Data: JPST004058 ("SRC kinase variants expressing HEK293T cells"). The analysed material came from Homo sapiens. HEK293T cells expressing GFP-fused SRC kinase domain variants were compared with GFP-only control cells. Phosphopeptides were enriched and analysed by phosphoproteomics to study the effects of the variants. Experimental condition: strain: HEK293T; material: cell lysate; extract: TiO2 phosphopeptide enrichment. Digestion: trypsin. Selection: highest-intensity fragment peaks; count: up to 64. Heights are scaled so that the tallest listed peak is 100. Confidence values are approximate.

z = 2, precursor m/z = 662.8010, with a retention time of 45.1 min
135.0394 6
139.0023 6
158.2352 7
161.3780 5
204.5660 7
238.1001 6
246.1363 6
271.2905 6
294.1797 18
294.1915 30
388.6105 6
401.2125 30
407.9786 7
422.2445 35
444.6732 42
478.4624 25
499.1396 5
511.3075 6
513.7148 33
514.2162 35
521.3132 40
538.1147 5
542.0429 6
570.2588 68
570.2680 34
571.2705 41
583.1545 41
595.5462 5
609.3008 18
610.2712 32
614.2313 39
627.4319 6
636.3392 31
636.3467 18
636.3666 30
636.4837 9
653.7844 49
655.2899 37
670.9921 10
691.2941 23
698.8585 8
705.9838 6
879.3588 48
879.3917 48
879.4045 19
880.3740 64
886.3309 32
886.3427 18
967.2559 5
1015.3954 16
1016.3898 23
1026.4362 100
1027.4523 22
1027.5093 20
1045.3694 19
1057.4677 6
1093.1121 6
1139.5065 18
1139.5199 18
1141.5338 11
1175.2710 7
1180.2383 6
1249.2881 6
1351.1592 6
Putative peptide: ANLFY[Phospho]DVQFK
Match probability: 0.99
Mods: phosphorylation on Y5 | Formula: C60H86N13O19P | Calculated mass: 1323.5901 Da | Error: -2.0 ppm | Explained intensity: 35% | Bonds covered: 7 of 9 | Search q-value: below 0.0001 | Protein: ATP-dependent DNA helicase Q5 (RECQL5, O94762) | Organism: Homo sapiens | Order not shown by the fragments: A1-N2, F9-K10
Peaks accounted for: {"y2": 294.1797, "y3": 422.2445, "y7 2+": 513.7148, "y7 2+ isotope": 514.2162, "y4": 521.3132, "y8 2+": 570.2588, "y5": 636.3392, "precursor-H2O 2+": 653.7844, "y6": 879.3588, "b7-NH3": 886.3427, "y7": 1026.4362, "y8": 1139.5199}